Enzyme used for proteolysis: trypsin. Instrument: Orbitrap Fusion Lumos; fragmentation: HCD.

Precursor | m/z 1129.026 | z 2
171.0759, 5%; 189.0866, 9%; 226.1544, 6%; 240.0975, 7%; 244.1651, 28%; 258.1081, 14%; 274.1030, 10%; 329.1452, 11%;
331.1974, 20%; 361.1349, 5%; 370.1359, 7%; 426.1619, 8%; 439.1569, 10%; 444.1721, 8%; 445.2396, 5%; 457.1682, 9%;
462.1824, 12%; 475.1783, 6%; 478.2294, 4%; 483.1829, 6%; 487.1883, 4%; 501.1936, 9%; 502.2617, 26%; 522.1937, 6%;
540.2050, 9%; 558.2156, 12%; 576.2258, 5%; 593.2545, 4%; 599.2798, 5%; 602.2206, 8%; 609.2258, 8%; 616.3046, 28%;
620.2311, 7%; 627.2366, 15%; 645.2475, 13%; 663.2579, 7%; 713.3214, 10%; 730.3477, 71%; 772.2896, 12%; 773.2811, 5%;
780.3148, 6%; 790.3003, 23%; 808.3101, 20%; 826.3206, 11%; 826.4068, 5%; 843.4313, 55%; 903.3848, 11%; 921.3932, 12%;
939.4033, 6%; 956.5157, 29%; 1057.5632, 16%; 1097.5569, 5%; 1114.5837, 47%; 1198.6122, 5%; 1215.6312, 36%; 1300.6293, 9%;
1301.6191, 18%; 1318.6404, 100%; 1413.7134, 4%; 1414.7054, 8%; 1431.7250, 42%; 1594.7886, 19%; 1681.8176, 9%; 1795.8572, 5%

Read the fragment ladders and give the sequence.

Precursor: m/z 1129.026; charge: 2+; neutral mass: 2256.037 Da.

Series: y; read from: C-terminus; start: water plus a proton (19.018):
y2 244.1651: +225.1473 = a gap, perhaps K + P
y3 331.1974: +87.0323 = S
y4 445.2396: +114.0422 = N
y5 502.2617: +57.0221 = G
y6 616.3046: +114.0429 = N
y7 730.3477: +114.0431 = N
y8 843.4313: +113.0836 = L/I
y9 956.5157: +113.0844 = L/I
y10 1057.5632: +101.0475 = T
y11 1114.5837: +57.0205 = G
y12 1215.6312: +101.0475 = T
y13 1318.6404: +103.0092 = C
y14 1431.7250: +113.0846 = L/I
y15 1594.7886: +163.0636 = Y
y16 1681.8176: +87.0290 = S
y? 1795.8572: +114.0396 = a gap consistent with N, or G + G
MH+ minus the last y ion: 461.19 = a gap, not read here

The b ions, taken from the N-terminus, build up from a proton (1.007):
b2 189.0866: +188.0793 = a gap, perhaps G + M, or S + T
b? 462.1824: +273.0958 = a gap, perhaps S + W
b? 576.2258: +114.0434 = a gap consistent with N, or G + G
b? 663.2579: +87.0321 = S
b? 826.3206: +163.0627 = Y
b? 939.4033: +113.0827 = L/I

Result: (188.0793 Da)(273.0958 Da)(114.0434 Da)SYLCTGTLLNNGNS(225.1473 Da), incomplete where a mass is shown. Any L could be I.

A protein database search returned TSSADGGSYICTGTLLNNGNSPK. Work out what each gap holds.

188.0793 Da is TS, whose residues add up to 188.080.
273.0958 Da is SAD, whose residues add up to 273.096.
114.0434 Da is GG, whose residues add up to 114.043.
225.1473 Da is PK, whose residues add up to 225.148.
Peptide mass: 2256.033 Da (calculated).

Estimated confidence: 99%
Fragment assignments: y(2) +PK = 244.1651; y(3) +S = 331.1974; y(4) +N = 445.2396; y(5) +G = 502.2617; y(6) +N = 616.3046; y(7) +N = 730.3477; y(8) +L = 843.4313; y(9) +L = 956.5157; y(10) +T = 1057.5632; y(11) +G = 1114.5837; y(12) +T = 1215.6312; y(13) +C = 1318.6404; y(14) +I = 1431.7250; y(15) +Y = 1594.7886; y(16) +S = 1681.8176; y(18) +GG = 1795.8572; b(2) +TS = 189.0866; b(5) +SAD = 462.1824; b(7) +GG = 576.2258; b(8) +S = 663.2579; b(9) +Y = 826.3206; b(10) +I = 939.4033; y(2)-H2O = 226.1544; y(6)-NH3 = 599.2798; y(7)-NH3 = 713.3214; y(8)-NH3 = 826.4068; y(11)-NH3 = 1097.5569; y(12)-NH3 = 1198.6122; y(13)-H2O = 1300.6293; y(13)-NH3 = 1301.6191; y(14)-H2O = 1413.7134; y(14)-NH3 = 1414.7054; b(2)-H2O = 171.0759; b(3)-H2O = 258.1081; b(4)-H2O = 329.1452; b(5)-H2O = 444.1721; b(6)-H2O = 501.1936; b(7)-H2O = 558.2156; b(8)-H2O = 645.2475; b(9)-H2O = 808.3101; b(10)-H2O = 921.3932; int. SAD = 274.1030; int. SSAD = 361.1349